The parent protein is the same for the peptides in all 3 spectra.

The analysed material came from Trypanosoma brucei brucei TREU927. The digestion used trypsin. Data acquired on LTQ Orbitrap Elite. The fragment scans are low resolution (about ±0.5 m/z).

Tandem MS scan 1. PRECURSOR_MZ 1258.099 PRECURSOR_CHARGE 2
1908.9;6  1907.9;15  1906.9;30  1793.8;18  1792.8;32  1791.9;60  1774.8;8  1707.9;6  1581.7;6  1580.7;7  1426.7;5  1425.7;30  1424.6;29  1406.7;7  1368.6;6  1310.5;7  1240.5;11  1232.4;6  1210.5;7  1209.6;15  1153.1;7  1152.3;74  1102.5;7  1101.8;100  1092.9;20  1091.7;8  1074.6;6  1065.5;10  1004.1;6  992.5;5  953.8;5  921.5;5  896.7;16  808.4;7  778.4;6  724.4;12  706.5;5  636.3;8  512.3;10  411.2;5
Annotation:
| m/z | ion |
|---|---|
| 636.3 | y5 |
| 808.4 | y7 +GD |
| 921.5 | y8 +L |
| 1065.5 | y10 +GS |
| 1209.6 | y12 +GS |
| 1310.5 | y13 +T |
| 1424.6 | y15 +GG |
| 1580.7 | y17 +GV |
| 1791.9 | y19 +PN |
| 896.7 | y19²⁺ |
| 1906.9 | y20 +D |
| 1101.8 | y23²⁺ +PVV |
| 1152.3 | y24²⁺ +T |
| 411.2 | b4 |
| 724.4 | b7 +VVD |
| 992.5 | b10 +PNG |
| 1091.7 | b11 +V |
| 1707.9 | b19 |
| 1406.7 | y15-H2O |
| 1774.8 | y19-NH3 |
| 706.5 | b7-H2O |
| 1074.6 | b11-NH3 |
| 1210.5 | y12 M+1 |
| 1425.7 | y15 M+1 |
| 1581.7 | y17 M+1 |
| 1792.8 | y19 M+1 |
| 1907.9 | y20 M+1 |
Proposed peptide: LVTPVVDPNGVGGTGSGSLGDENMDK (99%)

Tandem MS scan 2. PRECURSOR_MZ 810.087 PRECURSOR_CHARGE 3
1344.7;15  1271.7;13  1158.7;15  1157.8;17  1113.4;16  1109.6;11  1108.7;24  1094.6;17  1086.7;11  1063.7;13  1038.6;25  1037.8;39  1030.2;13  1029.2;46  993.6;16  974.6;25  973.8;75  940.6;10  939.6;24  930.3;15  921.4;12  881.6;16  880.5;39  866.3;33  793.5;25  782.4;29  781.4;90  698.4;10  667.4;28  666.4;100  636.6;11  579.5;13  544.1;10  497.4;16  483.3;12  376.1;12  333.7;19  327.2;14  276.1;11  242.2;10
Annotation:
| m/z | ion |
|---|---|
| 666.4 | y6 |
| 333.7 | y6²⁺ |
| 781.4 | y7 +D |
| 880.5 | y8 +V |
| 993.6 | y9 +L |
| 1108.7 | y10 +D |
| 1271.7 | y11 +Y |
| 636.6 | y11²⁺ |
| 866.3 | y16²⁺ |
| 930.3 | y17²⁺ +Q |
| 973.8 | y18²⁺ +S |
| 1037.8 | y19²⁺ +Q |
| 242.2 | b3 +IGA |
| 483.3 | b5 +LQ |
| 698.4 | b7 +SQ |
| 939.6 | b10 +LGA |
| 1086.7 | b11 +F |
| 544.1 | b11²⁺ |
| 1157.8 | b12 +A |
| 579.5 | b12²⁺ |
| 1063.7 | b20²⁺ |
| 1113.4 | b21²⁺ +V |
| 793.5 | b8-H2O |
| 497.4 | y9²⁺ or y13³⁺ |
| 667.4 | y6 M+1 |
| 782.4 | y7 M+1 |
| 881.6 | y8 M+1 |
| 940.6 | b10 M+1 |
| 1109.6 | y10 M+1 |
| 1158.7 | b12 M+1 |
Proposed peptide: IGALQSQLGAFAYDLVDPHEVGK (99%)

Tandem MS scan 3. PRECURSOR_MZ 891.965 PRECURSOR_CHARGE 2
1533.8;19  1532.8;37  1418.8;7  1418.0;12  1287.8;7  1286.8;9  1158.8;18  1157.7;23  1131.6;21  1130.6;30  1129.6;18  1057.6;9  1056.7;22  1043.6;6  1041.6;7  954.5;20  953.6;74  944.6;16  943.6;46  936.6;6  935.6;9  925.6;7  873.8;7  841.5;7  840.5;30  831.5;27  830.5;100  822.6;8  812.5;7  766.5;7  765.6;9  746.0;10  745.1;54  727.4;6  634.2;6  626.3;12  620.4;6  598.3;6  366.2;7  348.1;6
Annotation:
| m/z | ion |
|---|---|
| 620.4 | y5 |
| 830.5 | y7 +PL |
| 943.6 | y8 +L |
| 1056.7 | y9 +L |
| 1157.7 | y10 +T |
| 1286.8 | y11 +E |
| 1418.0 | y12 +M |
| 1532.8 | y13 +D |
| 366.2 | b3 +HID |
| 626.3 | b5 +ME |
| 727.4 | b6 +T |
| 840.5 | b7 +L |
| 953.6 | b8 +L |
| 348.1 | b3-H2O |
| 822.6 | b7-H2O |
| 935.6 | b8-H2O |
| 598.3 | a5 |
| 831.5 | y7 M+1 |
| 841.5 | b7 M+1 |
| 944.6 | y8 M+1 |
| 954.5 | b8 M+1 |
| 1057.6 | y9 M+1 |
| 1158.8 | y10 M+1 |
| 1287.8 | y11 M+1 |
| 1533.8 | y13 M+1 |
Proposed peptide: HIDMETLLPLSWATR (99%)

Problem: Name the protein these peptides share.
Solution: Uncharacterized protein (Tb05.1P6.850, Q57ZP1).

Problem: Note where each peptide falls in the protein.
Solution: IGALQSQLGAFAYDLVDPHEVGK (322-344), LVTPVVDPNGVGGTGSGSLGDENMDK (413-438), HIDMETLLPLSWATR (439-453).

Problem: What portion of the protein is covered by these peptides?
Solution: Out of 629 residues, 64; that is 10%.